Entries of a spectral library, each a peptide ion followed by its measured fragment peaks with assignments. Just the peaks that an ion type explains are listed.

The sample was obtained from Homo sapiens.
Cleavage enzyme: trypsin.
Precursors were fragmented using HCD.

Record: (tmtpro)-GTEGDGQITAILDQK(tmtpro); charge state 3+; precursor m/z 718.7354
x=949.454 | rel=100 | id=b7
x=451.321 | rel=78 | id=y1
x=764.374 | rel=68 | id=b5
x=694.405 | rel=62 | id=y3
x=592.326 | rel=46 | id=b3
x=579.379 | rel=45 | id=y2
x=807.490 | rel=44 | id=y4
x=821.396 | rel=26 | id=b6
x=649.348 | rel=26 | id=b4
x=186.087 | rel=25 | id=int GQ
x=463.285 | rel=24 | id=b2
x=305.215 | rel=24 | id=tag ion
x=197.128 | rel=20 | id=int IT-H2O
x=562.352 | rel=18 | id=y2-NH3
x=362.237 | rel=14 | id=b1
x=920.575 | rel=13 | id=y5
x=921.460 | rel=12 | id=a7
x=173.055 | rel=10 | id=int GD
x=1063.537 | rel=9 | id=b8 13C
x=1062.537 | rel=9 | id=b8
x=931.442 | rel=8 | id=b7-H2O
x=173.092 | rel=8 | id=int TA
x=230.077 | rel=7 | id=int GDG
x=215.139 | rel=7 | id=int IT
x=268.165 | rel=6 | id=int ITA-H2O
x=1146.574 | rel=6 | id=b9-H2O 13C
x=286.176 | rel=5 | id=int ITA
x=1234.618 | rel=5 | id=b10
x=358.135 | rel=5 | id=int GDGQ
x=1145.575 | rel=5 | id=b9-H2O
x=790.471 | rel=5 | id=y4-NH3
Confidence: 0.99

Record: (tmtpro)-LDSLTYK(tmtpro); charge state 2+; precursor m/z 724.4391
x=451.321 | rel=100 | id=y1
x=533.327 | rel=71 | id=b2
x=715.433 | rel=70 | id=y3
x=834.487 | rel=64 | id=b5
x=305.216 | rel=53 | id=tag ion
x=620.359 | rel=53 | id=b3
x=614.385 | rel=48 | id=y2
x=733.443 | rel=45 | id=b4
x=418.301 | rel=42 | id=b1
x=915.549 | rel=36 | id=y5
x=136.076 | rel=35 | id=imm. Y
x=390.305 | rel=28 | id=a1
x=816.477 | rel=25 | id=b5-H2O
x=1030.576 | rel=23 | id=y6
x=705.449 | rel=23 | id=a4
x=997.551 | rel=19 | id=b6
x=828.515 | rel=17 | id=y4
x=979.548 | rel=14 | id=b6-H2O
x=592.362 | rel=12 | id=a3
x=969.556 | rel=11 | id=a6
x=806.493 | rel=8 | id=a5
Confidence: 0.99

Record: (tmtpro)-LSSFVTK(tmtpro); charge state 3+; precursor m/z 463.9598
x=120.081 | rel=100 | id=imm. F
x=552.368 | rel=66 | id=y2
x=592.363 | rel=59 | id=b3
x=451.321 | rel=44 | id=y1
x=574.353 | rel=35 | id=b3-H2O
x=739.432 | rel=34 | id=b4
x=711.437 | rel=24 | id=a4
x=418.300 | rel=18 | id=b1
x=505.332 | rel=17 | id=b2
x=721.421 | rel=12 | id=b4-H2O
x=564.368 | rel=11 | id=a3
x=305.216 | rel=10 | id=tag ion
x=651.437 | rel=8 | id=y3
x=487.321 | rel=6 | id=b2-H2O
x=390.305 | rel=5 | id=a1
x=276.688 | rel=3 | id=y2^2+
x=173.128 | rel=3 | id=int VT-CO
x=633.425 | rel=3 | id=y3-H2O
x=838.500 | rel=3 | id=b5
x=534.358 | rel=3 | id=y2-H2O
x=201.123 | rel=2 | id=int VT
x=810.503 | rel=1 | id=a5
x=267.682 | rel=1 | id=y2-H2O^2+
Confidence: 0.99

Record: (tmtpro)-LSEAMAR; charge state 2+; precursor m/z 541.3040
x=175.119 | rel=100 | id=y1
x=705.412 | rel=67 | id=b4
x=448.233 | rel=49 | id=y4
x=634.376 | rel=47 | id=b3
x=305.216 | rel=25 | id=tag ion
x=229.130 | rel=25 | id=y2-NH3
x=158.092 | rel=25 | id=y1-NH3
x=288.119 | rel=20 | id=int SEA
x=836.454 | rel=19 | id=b5
x=664.308 | rel=18 | id=y6
x=418.301 | rel=17 | id=b1
x=112.087 | rel=14 | id=imm. R-NH3
x=505.332 | rel=12 | id=b2
x=360.170 | rel=11 | id=y3-NH3
x=246.156 | rel=11 | id=y2
x=606.384 | rel=7 | id=a3
x=390.307 | rel=6 | id=a1
x=377.196 | rel=6 | id=y3
x=577.276 | rel=6 | id=y5
x=431.207 | rel=5 | id=y4-NH3
x=419.159 | rel=5 | id=int SEAM
x=808.455 | rel=4 | id=a5
x=487.324 | rel=4 | id=b2-H2O
x=616.366 | rel=4 | id=b3-H2O
x=647.281 | rel=3 | id=y6-NH3
x=157.109 | rel=3 | id=y1-H2O
x=532.300 | rel=3 | id=prec-H2O^2+
x=687.400 | rel=3 | id=b4-H2O
Confidence: 0.99

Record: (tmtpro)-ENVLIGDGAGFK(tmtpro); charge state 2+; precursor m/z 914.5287
x=760.453 | rel=100 | id=b4
x=647.369 | rel=87 | id=b3
x=783.468 | rel=67 | id=y5
x=955.517 | rel=64 | id=y7
x=548.301 | rel=58 | id=b2
x=873.538 | rel=47 | id=b5
x=451.321 | rel=47 | id=y1
x=619.374 | rel=40 | id=a3
x=434.258 | rel=34 | id=b1
x=655.409 | rel=33 | id=y3
x=1045.585 | rel=32 | id=b7
x=1068.600 | rel=29 | id=y8
x=305.216 | rel=21 | id=tag ion
x=1181.682 | rel=19 | id=y9
x=598.388 | rel=16 | id=y2
x=1173.641 | rel=12 | id=b9
x=898.495 | rel=12 | id=y6
x=732.458 | rel=11 | id=a4
x=726.448 | rel=10 | id=y4
x=406.263 | rel=9 | id=a1
x=930.559 | rel=9 | id=b6
x=1102.603 | rel=8 | id=b8
x=845.543 | rel=8 | id=a5
x=1394.790 | rel=6 | id=y11
x=1377.743 | rel=5 | id=b11
x=1230.662 | rel=5 | id=b10
x=520.305 | rel=5 | id=a2
x=937.506 | rel=5 | id=y7-H2O
x=906.020 | rel=4 | id=prec-NH3^2+
x=120.081 | rel=4 | id=imm. F
x=1050.584 | rel=3 | id=y8-H2O
x=327.203 | rel=3 | id=int NVL
x=1280.750 | rel=3 | id=y10
x=214.118 | rel=2 | id=int NV
x=1145.647 | rel=2 | id=a9
x=856.512 | rel=2 | id=b5-NH3
x=186.124 | rel=2 | id=int NV-CO
x=1028.562 | rel=2 | id=b7-NH3
x=1349.741 | rel=2 | id=a11
x=1212.649 | rel=2 | id=b10-H2O
Confidence: 0.99